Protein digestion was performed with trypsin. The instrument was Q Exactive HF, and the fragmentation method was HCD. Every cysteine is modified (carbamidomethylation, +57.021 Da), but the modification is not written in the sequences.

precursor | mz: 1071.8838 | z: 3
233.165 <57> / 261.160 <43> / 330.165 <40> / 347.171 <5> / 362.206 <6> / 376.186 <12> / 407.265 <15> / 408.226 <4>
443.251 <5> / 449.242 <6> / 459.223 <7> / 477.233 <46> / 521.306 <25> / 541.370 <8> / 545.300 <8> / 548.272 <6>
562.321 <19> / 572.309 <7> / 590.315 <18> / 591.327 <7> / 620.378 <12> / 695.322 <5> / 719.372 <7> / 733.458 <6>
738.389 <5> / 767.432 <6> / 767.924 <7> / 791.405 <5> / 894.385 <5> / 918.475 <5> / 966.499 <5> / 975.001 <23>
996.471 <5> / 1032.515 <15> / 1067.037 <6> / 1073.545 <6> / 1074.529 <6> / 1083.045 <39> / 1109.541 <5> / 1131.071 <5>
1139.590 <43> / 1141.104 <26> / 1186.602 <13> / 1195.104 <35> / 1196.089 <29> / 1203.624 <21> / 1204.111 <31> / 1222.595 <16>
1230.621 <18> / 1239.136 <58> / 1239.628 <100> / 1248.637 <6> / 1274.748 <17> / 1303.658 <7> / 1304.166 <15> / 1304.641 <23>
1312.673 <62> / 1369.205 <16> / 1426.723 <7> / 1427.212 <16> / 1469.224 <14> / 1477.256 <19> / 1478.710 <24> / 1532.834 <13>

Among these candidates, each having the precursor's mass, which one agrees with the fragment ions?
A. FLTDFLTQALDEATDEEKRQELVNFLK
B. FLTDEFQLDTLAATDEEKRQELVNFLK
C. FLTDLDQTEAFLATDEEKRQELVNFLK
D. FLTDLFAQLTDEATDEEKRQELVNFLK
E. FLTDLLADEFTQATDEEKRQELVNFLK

FLTDLFAQLTDEATDEEKRQELVNFLK, listed as D.

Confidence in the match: 0.99
Fragment matches:
233.17: a2
261.16: b2
330.17: LTD internal
347.17: FAQ internal
362.21: b3
376.19: DLF internal
407.27: y3
443.25: LTDL internal
449.24: a4
459.22: b4-18
477.23: b4
521.31: y4
562.32: a5
572.31: b5-18
590.32: b5
620.38: y5
719.37: b6-18
733.46: y6
918.48: b8-18
966.50: y16-17(2+)
975.00: y16(2+)
1032.52: y17(2+)
1074.53: y18-17(2+)
1083.05: y18(2+)
1131.07: y19-17(2+)
1139.59: y19(2+)
1195.10: y20-17(2+)
1203.62: y20(2+)
1230.62: y21-17(2+)
1239.14: y21(2+)
1239.63: y21(2+) M+1
1248.64: b11-17
1274.75: y10
1303.66: y22-18(2+)
1304.17: y22-17(2+)
1312.67: y22(2+)
1369.21: y23(2+)
1426.72: y24(2+)
1469.22: b25-17(2+)
1477.26: y25(2+)
1532.83: y12